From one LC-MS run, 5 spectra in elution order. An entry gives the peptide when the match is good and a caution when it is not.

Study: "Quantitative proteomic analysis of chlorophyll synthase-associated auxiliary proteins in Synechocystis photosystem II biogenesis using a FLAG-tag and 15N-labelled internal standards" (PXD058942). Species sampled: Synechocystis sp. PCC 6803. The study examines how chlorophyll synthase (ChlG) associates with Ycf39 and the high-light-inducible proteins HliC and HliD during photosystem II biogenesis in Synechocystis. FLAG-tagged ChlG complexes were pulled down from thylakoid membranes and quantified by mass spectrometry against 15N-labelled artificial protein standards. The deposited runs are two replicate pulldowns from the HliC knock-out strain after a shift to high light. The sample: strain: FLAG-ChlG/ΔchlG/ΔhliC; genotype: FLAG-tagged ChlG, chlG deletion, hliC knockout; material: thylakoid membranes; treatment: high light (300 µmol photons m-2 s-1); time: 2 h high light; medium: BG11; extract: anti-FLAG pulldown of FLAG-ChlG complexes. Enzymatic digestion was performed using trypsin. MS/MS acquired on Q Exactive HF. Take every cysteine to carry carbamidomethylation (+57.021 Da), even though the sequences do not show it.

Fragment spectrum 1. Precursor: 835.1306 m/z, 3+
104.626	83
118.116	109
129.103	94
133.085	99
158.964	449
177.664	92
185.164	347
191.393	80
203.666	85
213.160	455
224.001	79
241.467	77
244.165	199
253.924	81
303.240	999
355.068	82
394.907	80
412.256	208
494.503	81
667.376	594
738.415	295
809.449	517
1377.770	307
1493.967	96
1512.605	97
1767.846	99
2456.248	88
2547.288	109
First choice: IVAADIESAAGKPVTASIAAPSAPAPK (highly likely)
Peaks accounted for: {"244.165": "y2", "412.256": "y4", "667.376": "y7", "738.415": "y8", "809.449": "y9", "1377.770": "y15", "213.160": "b2", "129.103": "y1-18", "185.164": "a2"}

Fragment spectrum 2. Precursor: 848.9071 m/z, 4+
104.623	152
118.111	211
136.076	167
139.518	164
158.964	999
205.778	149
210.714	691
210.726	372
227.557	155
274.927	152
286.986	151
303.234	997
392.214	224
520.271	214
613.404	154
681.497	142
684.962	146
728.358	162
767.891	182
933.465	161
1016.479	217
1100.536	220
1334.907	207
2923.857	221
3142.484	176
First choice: KDIENQYETQITQIEHEVSSSGQEVQSSAK (about even)
Peaks accounted for: {"392.214": "y4", "520.271": "y5", "933.465": "y9", "728.358": "b6", "136.076": "imm(Y)"}

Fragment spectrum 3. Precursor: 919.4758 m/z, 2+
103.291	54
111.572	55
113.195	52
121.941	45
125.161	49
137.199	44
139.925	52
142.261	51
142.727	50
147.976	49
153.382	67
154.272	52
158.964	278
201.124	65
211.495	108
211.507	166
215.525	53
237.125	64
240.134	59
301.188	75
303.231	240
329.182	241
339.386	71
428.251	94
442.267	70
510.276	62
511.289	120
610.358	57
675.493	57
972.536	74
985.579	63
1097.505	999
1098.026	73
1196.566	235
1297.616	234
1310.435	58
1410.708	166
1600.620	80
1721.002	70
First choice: VTGAVITVPAYFNDSQR (highly likely)
Peaks accounted for: {"1097.505": "y9", "1196.566": "y10", "1297.616": "y11", "1410.708": "y12", "201.124": "b2", "329.182": "b4", "428.251": "b5", "240.134": "b3-18", "301.188": "a4"}

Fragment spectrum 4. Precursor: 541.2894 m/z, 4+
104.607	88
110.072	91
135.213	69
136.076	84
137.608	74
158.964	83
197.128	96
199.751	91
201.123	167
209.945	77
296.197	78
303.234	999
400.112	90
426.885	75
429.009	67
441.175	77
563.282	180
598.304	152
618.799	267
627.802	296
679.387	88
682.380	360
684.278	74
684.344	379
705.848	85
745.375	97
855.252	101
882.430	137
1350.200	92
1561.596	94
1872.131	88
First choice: PVVSLADLLESGVHFGHQTR (highly likely)
Peaks accounted for: {"598.304": "y5", "745.375": "y6", "882.430": "y7", "563.282": "y10^2", "627.802": "y11^2", "684.344": "y12^2", "197.128": "b2", "296.197": "b3", "682.380": "b7", "618.799": "y11-18^2", "201.123": "internal SL", "110.072": "imm(H)"}

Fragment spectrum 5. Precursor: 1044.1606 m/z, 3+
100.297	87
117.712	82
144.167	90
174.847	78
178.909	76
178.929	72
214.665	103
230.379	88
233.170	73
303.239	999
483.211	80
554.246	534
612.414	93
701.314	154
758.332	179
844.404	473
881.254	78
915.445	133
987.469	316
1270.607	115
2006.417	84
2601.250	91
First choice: [Gln->pyro-Glu]-QIEEAFGVSAAAPVGGM[Oxidation]VM[Oxidation]AAAAAAPAEAAEEK (highly likely)
Peaks accounted for: {"844.404": "y8", "915.445": "y9", "1270.607": "y14", "987.469": "y21^2", "483.211": "b4", "554.246": "b5", "701.314": "b6", "758.332": "b7"}